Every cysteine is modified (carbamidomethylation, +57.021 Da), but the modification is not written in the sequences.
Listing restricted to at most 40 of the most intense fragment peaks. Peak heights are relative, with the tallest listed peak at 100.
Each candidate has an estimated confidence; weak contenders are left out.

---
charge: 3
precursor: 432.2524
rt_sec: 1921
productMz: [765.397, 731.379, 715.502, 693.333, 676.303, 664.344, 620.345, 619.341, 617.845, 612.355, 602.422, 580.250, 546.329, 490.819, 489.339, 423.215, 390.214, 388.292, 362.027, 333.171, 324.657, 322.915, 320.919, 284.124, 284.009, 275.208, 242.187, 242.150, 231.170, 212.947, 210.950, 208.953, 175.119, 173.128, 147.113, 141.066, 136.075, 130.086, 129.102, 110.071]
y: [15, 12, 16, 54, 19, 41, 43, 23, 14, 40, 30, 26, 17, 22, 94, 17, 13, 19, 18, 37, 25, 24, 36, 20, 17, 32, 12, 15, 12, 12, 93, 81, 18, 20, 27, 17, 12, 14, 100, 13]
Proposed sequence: ANEHQLITLKK (0.99)
Modified residues: none
Elemental formula: C57H99N17O17
Monoisotopic mass: 1293.7405 Da
Error: -3.9 ppm
Bond coverage: 8 of 10
Source protein: Centromere-associated protein E (CENPE, Q02224)
Protein's organism: Homo sapiens
Precursor neutral mass: 1293.735 Da
Peak annotations:
- y1 +K, 147.113
- y2 +K, 275.208
- y3 +L, 388.292
- y4 +T, 489.339
- y5 +I, 602.422
- y6 +L, 715.502
- y8(2+) +HQ, 490.819
- y10(2+) +NE, 612.355
- b5, 580.250
- b6 +L, 693.333
- y1-H2O, 129.102
- y1-NH3, 130.086
- y9-H2O(2+), 546.329
- b6-NH3, 676.303
- imm. H, 110.071

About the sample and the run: Source species: Homo sapiens. Digestion protease: trypsin. Fragmented using HCD.